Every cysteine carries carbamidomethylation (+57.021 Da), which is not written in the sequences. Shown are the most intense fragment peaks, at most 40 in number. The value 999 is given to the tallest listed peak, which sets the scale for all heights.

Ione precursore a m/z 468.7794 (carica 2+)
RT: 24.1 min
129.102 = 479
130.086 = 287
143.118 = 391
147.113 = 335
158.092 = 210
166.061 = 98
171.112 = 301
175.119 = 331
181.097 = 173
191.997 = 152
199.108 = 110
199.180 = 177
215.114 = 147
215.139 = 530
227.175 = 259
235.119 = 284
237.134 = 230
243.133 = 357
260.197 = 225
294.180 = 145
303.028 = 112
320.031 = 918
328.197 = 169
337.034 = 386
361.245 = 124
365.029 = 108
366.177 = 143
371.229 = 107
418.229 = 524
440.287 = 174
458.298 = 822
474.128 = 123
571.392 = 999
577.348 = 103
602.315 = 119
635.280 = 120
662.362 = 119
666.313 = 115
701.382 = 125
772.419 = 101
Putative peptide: LEVHPTLK
Confidence: high, 99%
Theoretical neutral mass: 935.5440 Da | Protein match: Ribosomal RNA small subunit methyltransferase A (rsmA, B4F2I2) | Protein positions: 75-82 | Organism: Proteus mirabilis
Matched peaks: 147.113 y1 | 260.197 y2 | 361.245 y3 | 458.298 y4 | 243.133 b2 | 129.102 y1-H2O | 130.086 y1-NH3 | 440.287 y4-H2O | 577.348 y5-H2O | 215.139 a2 | 366.177 int EVH

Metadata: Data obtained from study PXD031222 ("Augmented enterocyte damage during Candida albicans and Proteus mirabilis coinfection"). The study covers Candida albicans and Proteus mirabilis HI4320. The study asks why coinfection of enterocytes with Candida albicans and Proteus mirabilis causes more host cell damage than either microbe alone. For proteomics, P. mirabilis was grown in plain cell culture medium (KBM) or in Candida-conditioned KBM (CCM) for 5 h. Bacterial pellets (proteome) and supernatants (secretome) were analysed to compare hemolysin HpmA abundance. Sample details: strain: HI4320; medium: KBM cell culture medium; treatment: none (unconditioned medium); time: 5 h. Digestion protease: trypsin. Acquisition instrument: Q Exactive HF.